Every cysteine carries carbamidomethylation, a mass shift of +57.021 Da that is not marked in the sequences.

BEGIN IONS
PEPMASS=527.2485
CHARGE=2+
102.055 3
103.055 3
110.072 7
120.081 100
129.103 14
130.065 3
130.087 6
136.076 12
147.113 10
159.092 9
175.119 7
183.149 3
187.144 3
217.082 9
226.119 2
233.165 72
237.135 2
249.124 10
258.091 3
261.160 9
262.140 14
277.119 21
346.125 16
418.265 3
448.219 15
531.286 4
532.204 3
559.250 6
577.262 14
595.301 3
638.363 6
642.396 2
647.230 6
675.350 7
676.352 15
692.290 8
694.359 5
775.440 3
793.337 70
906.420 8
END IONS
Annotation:
mz,ion
147.113,y1 +K
262.140,y2 +D
448.219,y3 +W
577.262,y4 +E
692.290,y5 +D
793.337,y6 +T
906.420,y7 +I
261.160,b2 +FI
129.103,y1-H2O
130.087,y1-NH3
559.250,y4-H2O
233.165,a2
217.082,internal TD
346.125,internal TDE
532.204,internal TDEW
102.055,Imm-E
120.081,Imm-F
159.092,Imm-W
Assignment: FITDEWDK [confident, 99%]
Mods: none
Elemental formula: C49H68N10O16
Calculated mass: 1052.4815 Da
Explained intensity: 75%
Backbone bonds with an ion: 7 of 7
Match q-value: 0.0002
Organism: Trypanosoma brucei
Precursor neutral mass: 1052.482 Da
Order not shown by the fragments: none

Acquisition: Species: Trypanosoma brucei. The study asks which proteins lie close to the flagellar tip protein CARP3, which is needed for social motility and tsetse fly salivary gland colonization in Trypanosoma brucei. Experimental condition: material: cells; time: bloodstream form. Protease used: trypsin. What were the spectra measured on? Q Exactive. Note that fragments of known charge are reported as if singly charged.